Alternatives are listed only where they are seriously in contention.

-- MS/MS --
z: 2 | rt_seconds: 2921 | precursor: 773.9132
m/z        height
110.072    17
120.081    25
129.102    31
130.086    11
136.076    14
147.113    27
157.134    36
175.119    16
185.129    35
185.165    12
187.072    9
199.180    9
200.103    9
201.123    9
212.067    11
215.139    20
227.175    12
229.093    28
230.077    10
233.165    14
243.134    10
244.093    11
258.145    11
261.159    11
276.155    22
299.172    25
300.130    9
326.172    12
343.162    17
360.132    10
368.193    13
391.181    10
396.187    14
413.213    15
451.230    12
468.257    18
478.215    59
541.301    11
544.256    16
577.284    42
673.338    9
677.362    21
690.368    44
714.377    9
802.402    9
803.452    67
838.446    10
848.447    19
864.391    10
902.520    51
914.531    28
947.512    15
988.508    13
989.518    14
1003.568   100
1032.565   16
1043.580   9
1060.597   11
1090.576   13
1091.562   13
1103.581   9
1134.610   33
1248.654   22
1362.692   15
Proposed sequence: LANNMTVLLVSDEK [0.99]
PTMs: none
Chemical formula: C66H115N17O23S
Calculated mass: 1545.8072 Da
Precursor mass error: +3.0 ppm
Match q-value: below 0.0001
Source protein: Protease 3 (GPY51_11390, A0A6L9JJ44)
Location: 51-64
Protein's organism: Photorhabdus laumondii
Order not fixed by the main ion series: L1-A2
Peak identities:
| m/z | ion |
|---|---|
| 147.113 | y1+ |
| 276.155 | y2+ |
| 391.181 | y3+ |
| 478.215 | y4+ |
| 577.284 | y5+ |
| 690.368 | y6+ |
| 803.452 | y7+ |
| 902.520 | y8+ |
| 1003.568 | y9+ |
| 1134.610 | y10+ |
| 1248.654 | y11+ |
| 1362.692 | y12+ |
| 185.129 | b2+ |
| 299.172 | b3+ |
| 413.213 | b4+ |
| 544.256 | b5+ |
| 129.102 | y1-H2O+ |
| 130.086 | y1-NH3+ |
| 258.145 | y2-H2O+ |
| 673.338 | y6-NH3+ |
| 396.187 | b4-NH3+ |
| 157.134 | a2+ |
| 199.180 | internal LL-CO |
| 201.123 | internal TV |
| 227.175 | internal LL |
| 229.093 | internal NN |
| 300.130 | internal ANN |
| 360.132 | internal NNM |

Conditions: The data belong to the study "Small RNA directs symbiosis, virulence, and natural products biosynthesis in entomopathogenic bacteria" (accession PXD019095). The specimen is from Photorhabdus laumondii. Protein cleavage by trypsin. What were the spectra measured on? Q Exactive.